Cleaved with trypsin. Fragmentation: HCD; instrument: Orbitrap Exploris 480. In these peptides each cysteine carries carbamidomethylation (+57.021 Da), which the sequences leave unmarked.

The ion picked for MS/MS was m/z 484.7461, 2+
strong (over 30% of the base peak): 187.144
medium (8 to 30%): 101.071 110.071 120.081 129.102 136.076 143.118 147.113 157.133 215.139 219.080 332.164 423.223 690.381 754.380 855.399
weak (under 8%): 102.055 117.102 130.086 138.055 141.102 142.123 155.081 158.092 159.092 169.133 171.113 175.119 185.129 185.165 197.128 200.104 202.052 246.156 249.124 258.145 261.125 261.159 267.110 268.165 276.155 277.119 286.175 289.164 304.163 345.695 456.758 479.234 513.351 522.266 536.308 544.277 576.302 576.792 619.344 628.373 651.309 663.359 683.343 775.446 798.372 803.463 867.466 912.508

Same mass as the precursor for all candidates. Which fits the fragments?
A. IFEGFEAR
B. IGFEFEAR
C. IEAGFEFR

B, i.e. IGFEFEAR. b and y ions matched in the spectrum: 5 for A, 7 for B and 2 for C.

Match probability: 99%
Peak identities: 102.055 -> imm. E, 120.081 -> imm. F, 143.118 -> a2, 158.092 -> y1-NH3, 171.113 -> b2, 175.119 -> y1, 246.156 -> y2, 522.266 -> y4, 651.309 -> y5, 798.372 -> y6, 855.399 -> y7
Probably co-isolated: TLAM(ox)IFEK (2+), giving 147.113 -> y1, 215.139 -> b2, 276.155 -> y2, 286.175 -> b3, 423.223 -> y3, 536.308 -> y4, 683.343 -> y5, 754.380 -> y6, 867.466 -> y7